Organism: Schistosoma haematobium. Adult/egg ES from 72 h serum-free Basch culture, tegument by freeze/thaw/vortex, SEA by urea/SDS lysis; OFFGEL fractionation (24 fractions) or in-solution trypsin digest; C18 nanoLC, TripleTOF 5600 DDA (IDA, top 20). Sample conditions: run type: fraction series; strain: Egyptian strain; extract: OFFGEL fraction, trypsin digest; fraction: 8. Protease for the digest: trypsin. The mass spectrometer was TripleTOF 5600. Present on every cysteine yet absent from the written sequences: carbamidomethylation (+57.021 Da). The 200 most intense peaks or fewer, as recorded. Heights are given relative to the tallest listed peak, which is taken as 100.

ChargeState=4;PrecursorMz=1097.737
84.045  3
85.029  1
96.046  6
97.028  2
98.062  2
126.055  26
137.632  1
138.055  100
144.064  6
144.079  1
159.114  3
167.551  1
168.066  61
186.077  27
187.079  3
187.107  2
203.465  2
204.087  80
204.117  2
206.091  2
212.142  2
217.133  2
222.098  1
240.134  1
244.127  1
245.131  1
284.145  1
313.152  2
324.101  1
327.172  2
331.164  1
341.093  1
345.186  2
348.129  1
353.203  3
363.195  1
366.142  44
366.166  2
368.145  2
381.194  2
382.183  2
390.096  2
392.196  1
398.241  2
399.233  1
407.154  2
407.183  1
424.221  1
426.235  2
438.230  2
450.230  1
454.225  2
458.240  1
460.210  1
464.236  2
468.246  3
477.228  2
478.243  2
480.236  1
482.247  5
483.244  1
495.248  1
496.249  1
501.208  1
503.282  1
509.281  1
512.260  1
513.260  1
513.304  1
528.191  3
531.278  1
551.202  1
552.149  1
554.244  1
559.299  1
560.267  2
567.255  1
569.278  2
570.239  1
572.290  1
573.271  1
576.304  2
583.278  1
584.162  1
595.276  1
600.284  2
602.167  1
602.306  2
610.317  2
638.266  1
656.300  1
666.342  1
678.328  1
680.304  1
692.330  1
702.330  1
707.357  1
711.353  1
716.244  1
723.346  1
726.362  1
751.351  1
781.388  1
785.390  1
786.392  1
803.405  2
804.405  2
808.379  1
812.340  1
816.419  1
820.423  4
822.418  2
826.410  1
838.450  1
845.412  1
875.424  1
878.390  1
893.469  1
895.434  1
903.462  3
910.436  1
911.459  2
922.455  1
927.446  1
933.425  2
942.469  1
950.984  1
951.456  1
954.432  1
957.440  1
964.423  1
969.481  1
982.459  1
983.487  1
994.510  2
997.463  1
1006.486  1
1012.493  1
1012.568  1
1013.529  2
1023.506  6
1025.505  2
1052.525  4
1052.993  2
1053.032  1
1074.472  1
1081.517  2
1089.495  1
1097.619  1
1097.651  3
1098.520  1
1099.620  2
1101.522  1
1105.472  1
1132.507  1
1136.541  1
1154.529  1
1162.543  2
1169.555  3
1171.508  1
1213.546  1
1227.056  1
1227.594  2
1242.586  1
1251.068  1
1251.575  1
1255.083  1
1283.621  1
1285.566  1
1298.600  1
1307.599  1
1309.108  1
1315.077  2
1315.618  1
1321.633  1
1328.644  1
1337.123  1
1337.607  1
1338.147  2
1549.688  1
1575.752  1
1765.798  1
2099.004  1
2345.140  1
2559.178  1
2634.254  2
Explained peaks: no ion series assigned
Shortlist: not identified